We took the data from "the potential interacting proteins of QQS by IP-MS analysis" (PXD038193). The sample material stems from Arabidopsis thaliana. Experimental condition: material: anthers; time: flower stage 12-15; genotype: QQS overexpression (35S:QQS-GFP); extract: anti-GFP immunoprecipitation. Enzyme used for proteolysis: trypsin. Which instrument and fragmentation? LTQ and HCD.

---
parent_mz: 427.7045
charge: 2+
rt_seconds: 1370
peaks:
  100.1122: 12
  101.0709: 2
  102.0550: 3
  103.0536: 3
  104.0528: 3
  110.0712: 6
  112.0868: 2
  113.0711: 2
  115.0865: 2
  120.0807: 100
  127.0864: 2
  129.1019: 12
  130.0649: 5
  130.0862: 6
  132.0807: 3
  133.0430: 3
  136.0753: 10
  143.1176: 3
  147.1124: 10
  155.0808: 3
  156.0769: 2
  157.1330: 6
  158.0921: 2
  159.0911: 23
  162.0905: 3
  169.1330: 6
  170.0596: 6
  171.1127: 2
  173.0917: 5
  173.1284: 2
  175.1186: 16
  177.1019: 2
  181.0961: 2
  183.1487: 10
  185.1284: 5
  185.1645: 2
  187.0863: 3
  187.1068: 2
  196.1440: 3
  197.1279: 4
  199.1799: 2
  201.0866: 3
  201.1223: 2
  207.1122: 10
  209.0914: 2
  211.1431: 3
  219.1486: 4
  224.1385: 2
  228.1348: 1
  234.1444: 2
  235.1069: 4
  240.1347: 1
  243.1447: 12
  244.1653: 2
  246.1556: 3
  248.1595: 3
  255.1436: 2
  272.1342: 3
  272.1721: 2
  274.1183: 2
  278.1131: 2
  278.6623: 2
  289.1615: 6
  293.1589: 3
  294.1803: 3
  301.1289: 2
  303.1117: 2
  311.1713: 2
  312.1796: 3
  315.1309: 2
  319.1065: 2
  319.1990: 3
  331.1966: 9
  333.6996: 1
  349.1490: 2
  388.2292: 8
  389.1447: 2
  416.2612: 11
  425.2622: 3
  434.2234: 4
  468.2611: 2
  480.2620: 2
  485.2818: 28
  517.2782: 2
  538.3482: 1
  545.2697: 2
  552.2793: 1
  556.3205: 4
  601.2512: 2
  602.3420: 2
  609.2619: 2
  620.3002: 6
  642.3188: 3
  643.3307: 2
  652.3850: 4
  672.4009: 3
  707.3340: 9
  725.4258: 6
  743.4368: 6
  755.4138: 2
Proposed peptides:
1) FSWDATK [probable, 95%]
Molecular formula: C40H55N9O12; Error: -3.0 ppm; Cleavages seen: 6 of 6; Neutral mass: 853.394 Da; Specificity: one end was not made by the enzyme
Labelled peaks: 120.0807 imm F, 159.0911 imm W, 129.1019 y1-H2O, 207.1122 a2, 147.1124 y1, 707.3340 y6, 620.3002 y5, 130.0862 y1-NH3, 434.2234 y4, 235.1069 b2, 319.1990 y3, 248.1595 y2, 389.1447 SWD internal